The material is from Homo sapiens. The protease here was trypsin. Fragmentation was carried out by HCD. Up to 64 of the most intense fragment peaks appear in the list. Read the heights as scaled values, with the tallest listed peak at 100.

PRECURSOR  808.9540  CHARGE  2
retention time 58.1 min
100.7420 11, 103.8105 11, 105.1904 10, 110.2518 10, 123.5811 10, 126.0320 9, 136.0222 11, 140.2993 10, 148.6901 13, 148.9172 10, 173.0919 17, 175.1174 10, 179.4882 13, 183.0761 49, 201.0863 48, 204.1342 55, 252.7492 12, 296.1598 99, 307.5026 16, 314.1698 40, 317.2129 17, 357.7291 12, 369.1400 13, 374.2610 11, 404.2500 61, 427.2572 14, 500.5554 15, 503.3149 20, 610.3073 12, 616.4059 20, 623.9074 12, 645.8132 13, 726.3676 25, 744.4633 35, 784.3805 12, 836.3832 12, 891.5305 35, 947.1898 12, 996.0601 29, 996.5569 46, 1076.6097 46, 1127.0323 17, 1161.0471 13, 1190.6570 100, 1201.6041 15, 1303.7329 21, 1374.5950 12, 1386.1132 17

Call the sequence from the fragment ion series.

A neutral mass of 1615.893 Da follows from the precursor at m/z 808.9540 with charge 2+.

y series, C-terminal end first, starting from the mass of water plus a proton (19.018):
y2 204.1342: +185.1164 = tentatively G + K, order unknown
y3 317.2129: +113.0787 = L/I
y4 404.2500: +87.0371 = S
y5 503.3149: +99.0649 = V
y6 616.4059: +113.0910 = L/I
y7 744.4633: +128.0574 = Q
y8 891.5305: +147.0672 = F
y10 1076.6097: +185.0792 = tentatively A + N, or G + Q, order unknown
y11 1190.6570: +114.0473 = N
y12 1303.7329: +113.0759 = L/I
Intact peptide (MH+) less the final y ion: 313.17 = residues left unassigned

b ladder, read from the N-terminal end, beginning with a proton (1.007):
b2 201.0863: +200.0790 = tentatively A + E, order unknown
b3 314.1698: +113.0835 = L/I
b4 427.2572: +113.0874 = L/I
b? 726.3676: +299.1104 = residues left unassigned

What the steps support is [gap 200.0790]LLN[gap 185.0792]FQLVSL[gap 185.1164]; they leave the rest open. L stands for leucine or isoleucine, which have the same mass.

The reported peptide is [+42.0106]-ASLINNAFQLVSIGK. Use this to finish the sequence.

200.0790 Da is [+42.0106]-AS, whose residues add up to 200.080.
185.0792 Da is NA, whose residues add up to 185.080.
185.1164 Da is GK, whose residues add up to 185.116.
Whole peptide: calculated 1615.893 Da, measured 1615.893.

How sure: 0.99
Peaks accounted for:
y2: 204.1342
y3: 317.2129
y4: 404.2500
y5: 503.3149
y6: 616.4059
y7: 744.4633
y8: 891.5305
y10: 1076.6097
y11: 1190.6570
y12: 1303.7329
b2: 201.0863
b3: 314.1698
b4: 427.2572
b7: 726.3676
b2-H2O: 183.0761
b3-H2O: 296.1598
a2: 173.0919